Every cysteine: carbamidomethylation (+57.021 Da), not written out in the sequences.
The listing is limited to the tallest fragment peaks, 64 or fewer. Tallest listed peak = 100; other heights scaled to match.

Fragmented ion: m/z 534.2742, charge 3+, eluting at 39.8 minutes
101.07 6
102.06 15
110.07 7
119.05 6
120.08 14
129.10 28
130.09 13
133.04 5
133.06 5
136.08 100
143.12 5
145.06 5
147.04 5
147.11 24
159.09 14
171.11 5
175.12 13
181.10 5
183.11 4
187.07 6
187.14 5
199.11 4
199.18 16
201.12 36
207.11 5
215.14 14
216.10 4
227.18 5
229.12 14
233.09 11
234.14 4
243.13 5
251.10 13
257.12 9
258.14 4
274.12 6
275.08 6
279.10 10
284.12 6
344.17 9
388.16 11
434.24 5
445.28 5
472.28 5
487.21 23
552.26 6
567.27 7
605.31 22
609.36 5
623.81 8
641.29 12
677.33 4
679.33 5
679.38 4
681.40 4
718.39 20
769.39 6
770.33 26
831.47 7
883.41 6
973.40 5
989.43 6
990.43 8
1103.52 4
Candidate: KEGGDPGEIICNIAK (confidence 99%)
Theoretical neutral mass: 1599.7927 Da
Mass error: +5.1 ppm
Explained intensity: 38%
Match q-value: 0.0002
Measured neutral mass: 1599.801 Da
Order taken from the database: K1-E2, G3-D5, P6-G7, N12-A14
Matched peaks: 102.06 imm(E), 129.10 y1-H2O, 130.09 y1-NH3, 133.04 imm(C(cam)), 147.11 y1, 201.12 y2-NH3, 258.14 b2, 284.12 b6-NH3^2, 388.16 internal ICN, 445.28 y4, 487.21 b5, 605.31 y5, 641.29 b7, 718.39 y6, 770.33 b8, 831.47 y7, 883.41 b9

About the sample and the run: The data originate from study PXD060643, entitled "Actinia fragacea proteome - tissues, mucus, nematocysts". The sample material stems from Actinia fragacea. Conditions of this sample: extract: SDT buffer protein extract, trypsin digest. For digestion, trypsin was used. Mass spectrometer: Q Exactive HF. Fragmentation method: HCD.